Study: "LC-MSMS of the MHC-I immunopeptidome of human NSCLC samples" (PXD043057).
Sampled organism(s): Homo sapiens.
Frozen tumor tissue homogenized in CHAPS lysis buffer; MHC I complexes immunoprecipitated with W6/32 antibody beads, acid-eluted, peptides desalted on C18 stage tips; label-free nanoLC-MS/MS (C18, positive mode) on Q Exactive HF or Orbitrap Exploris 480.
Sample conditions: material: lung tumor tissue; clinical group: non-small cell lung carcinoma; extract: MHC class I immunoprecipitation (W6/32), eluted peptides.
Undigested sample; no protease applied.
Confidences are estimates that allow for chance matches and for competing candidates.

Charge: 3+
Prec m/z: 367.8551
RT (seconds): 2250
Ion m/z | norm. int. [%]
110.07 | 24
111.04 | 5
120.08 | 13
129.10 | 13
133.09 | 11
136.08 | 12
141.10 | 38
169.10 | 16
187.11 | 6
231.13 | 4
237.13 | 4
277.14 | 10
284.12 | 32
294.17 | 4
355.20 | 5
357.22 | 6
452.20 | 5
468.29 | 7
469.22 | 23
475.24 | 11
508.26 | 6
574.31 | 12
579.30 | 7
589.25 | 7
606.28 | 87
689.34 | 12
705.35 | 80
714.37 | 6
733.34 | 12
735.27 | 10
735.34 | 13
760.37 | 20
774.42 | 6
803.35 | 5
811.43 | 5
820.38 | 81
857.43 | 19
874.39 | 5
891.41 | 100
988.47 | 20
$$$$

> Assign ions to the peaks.
469.22	y_3 +RYM
606.28	y_4 +H
705.35	y_5 +V
820.38	y_6 +D
891.41	y_7 +A
988.47	y_8 +P
452.20	y_3-17
589.25	y_4-17
803.35	y_6-17
874.39	y_7-17
141.10	int. PA-28
169.10	int. PA
237.13	int. VH
284.12	int. PAD
294.17	int. HR
508.26	int. DVHR
110.07	imm. H
136.08	imm. Y

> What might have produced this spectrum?
LPADVHRYM (99%)

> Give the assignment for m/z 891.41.
It is y_7 at m/z 891.41: the last 7 residues (ADVHRYM), charge 1+.

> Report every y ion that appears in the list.
y3, y4, y5, y6, y7 and y8.

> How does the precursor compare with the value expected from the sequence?
That is an error of -0.2 ppm, since the calculated m/z is 367.8552.

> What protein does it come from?
Lipid scramblase CLPTM1L (CLPTM1L, Q96KA5), residues 190 to 198.